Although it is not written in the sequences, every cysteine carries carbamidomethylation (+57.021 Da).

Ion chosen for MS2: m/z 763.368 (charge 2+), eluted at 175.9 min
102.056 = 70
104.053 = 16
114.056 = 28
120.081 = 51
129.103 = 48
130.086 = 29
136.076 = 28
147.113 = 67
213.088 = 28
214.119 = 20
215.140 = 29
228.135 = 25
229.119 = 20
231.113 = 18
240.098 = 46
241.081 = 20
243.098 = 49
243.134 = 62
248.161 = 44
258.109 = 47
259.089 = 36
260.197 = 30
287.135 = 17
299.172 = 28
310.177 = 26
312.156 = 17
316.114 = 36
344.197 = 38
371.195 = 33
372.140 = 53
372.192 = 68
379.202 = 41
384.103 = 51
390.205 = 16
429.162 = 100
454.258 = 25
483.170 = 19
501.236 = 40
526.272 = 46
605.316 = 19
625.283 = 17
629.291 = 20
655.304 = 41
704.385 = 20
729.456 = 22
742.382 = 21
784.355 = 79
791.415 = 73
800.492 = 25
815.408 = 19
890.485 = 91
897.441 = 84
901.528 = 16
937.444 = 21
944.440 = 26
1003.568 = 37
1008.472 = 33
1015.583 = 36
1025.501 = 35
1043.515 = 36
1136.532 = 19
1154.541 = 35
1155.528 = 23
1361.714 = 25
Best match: [Gln->pyro-Glu]-QFIEQLEEFMTK (99%)
Modifications: cyclisation to pyroglutamate on the N-terminus
Formula: C70H104N14O22S
Share of listed intensity explained: 41%
Bond coverage: 8 of 11
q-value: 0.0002
Neutral mass: 1524.721 Da
Assignments: {"imm E": 102.06, "imm M": 104.05, "imm F": 120.08, "y1-18": 129.10, "y1-17": 130.09, "y1": 147.11, "a2": 231.11, "y2": 248.16, "a3": 344.20, "int(IEQ)": 371.20, "b3": 372.19, "y3": 379.20, "int(FIE)": 390.21, "b4": 501.24, "y4": 526.27, "b5": 629.29, "b6": 742.38, "y6": 784.36, "y7": 897.44, "y8-17": 1008.47, "y8": 1025.50, "y9-18": 1136.53, "y9": 1154.54}

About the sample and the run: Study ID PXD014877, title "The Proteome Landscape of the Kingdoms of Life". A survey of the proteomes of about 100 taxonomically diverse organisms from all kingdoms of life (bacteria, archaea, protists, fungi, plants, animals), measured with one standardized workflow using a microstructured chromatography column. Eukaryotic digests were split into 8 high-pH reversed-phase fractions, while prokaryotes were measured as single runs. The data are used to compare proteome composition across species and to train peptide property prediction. Experimental condition: organism: Gallus gallus; fraction: high-pH fraction 7. The enzyme used for digestion was trypsin. Peptides were fragmented with HCD and the spectra were recorded on Q Exactive.